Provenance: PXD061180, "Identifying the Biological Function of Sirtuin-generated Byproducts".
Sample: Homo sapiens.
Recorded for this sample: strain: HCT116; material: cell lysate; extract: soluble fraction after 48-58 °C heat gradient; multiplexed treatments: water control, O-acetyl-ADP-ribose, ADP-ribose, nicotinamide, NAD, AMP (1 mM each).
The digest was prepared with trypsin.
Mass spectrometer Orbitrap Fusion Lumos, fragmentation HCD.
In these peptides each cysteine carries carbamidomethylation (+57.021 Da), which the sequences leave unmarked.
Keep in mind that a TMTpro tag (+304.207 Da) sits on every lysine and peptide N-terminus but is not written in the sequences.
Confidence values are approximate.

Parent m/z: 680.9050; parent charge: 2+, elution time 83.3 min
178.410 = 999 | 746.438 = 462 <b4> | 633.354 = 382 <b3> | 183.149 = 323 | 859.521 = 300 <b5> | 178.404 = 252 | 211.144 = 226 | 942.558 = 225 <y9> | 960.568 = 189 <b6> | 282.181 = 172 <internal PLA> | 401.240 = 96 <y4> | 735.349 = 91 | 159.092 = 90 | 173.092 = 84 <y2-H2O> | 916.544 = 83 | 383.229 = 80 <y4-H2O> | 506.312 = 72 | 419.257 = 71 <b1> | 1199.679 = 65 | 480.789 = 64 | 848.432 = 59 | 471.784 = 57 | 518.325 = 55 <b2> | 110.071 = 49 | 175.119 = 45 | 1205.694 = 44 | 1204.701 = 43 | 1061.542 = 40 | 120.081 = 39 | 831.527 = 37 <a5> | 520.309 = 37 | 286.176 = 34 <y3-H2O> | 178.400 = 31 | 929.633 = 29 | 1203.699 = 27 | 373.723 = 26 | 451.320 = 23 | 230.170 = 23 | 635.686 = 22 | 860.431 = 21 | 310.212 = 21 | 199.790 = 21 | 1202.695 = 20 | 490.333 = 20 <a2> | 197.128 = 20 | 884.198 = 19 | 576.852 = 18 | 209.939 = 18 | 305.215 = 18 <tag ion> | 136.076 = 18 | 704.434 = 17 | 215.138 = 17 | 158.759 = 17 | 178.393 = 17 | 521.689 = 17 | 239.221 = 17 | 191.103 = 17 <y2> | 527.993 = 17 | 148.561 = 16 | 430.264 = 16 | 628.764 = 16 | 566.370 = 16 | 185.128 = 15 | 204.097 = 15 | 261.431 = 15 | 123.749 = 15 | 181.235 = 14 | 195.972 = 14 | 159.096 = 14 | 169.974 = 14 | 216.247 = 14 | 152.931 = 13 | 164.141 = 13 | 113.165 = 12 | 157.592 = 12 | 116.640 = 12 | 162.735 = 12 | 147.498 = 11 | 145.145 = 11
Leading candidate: NVDLLTPLAT
Probability: 99%
Chemical formula: C55[13C]7H106N12[15N]2O19; Calculated monoisotopic mass: 1359.7934 Da; Mass error: +1.5 ppm; Backbone bonds with an ion: 7 of 9; From protein: Vacuolar protein sorting-associated protein 33A (VPS33A, Q96AX1); Specificity: one end was not made by the enzyme; Stretches of unproven order: P7-L8, A9-T10